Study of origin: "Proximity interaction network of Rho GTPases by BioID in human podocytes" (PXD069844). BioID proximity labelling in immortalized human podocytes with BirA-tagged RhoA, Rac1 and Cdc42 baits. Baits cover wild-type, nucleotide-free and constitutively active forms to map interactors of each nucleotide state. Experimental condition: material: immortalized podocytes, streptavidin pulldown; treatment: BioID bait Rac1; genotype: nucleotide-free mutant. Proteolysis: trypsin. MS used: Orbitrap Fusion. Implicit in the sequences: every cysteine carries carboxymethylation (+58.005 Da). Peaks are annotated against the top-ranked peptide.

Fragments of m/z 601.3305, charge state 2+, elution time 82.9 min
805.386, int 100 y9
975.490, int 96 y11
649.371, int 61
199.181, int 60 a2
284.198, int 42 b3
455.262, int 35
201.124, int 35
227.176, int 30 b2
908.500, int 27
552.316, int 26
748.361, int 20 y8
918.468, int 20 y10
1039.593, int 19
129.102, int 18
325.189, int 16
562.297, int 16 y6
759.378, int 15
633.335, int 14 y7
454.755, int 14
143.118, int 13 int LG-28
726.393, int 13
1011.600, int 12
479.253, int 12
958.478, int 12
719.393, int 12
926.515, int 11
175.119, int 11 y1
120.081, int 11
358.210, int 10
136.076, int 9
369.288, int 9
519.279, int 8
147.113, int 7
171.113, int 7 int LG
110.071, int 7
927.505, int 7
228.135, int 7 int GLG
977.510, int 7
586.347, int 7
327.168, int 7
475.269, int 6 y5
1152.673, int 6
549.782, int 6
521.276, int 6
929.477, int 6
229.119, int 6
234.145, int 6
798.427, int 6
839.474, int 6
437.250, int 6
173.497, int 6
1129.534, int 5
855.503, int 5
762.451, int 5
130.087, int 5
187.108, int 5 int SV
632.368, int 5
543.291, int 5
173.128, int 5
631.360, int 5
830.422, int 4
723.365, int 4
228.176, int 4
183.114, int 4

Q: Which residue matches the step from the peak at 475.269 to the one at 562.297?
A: The peaks are 87.028 apart, matching serine (S) with residue mass 87.032.

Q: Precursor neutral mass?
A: The calculation (m/z − 1.00728) × 2 returns 1200.646 Da.

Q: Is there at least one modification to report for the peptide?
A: Yes. To report: formylation on S6.

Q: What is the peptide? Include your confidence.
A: LLGLGS[Formyl]ASGSVGR
Assignment confidence: 0.90
Alternatives: none in contention

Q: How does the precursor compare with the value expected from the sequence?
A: Theoretical m/z = 601.3304, thus error = +0.2 ppm.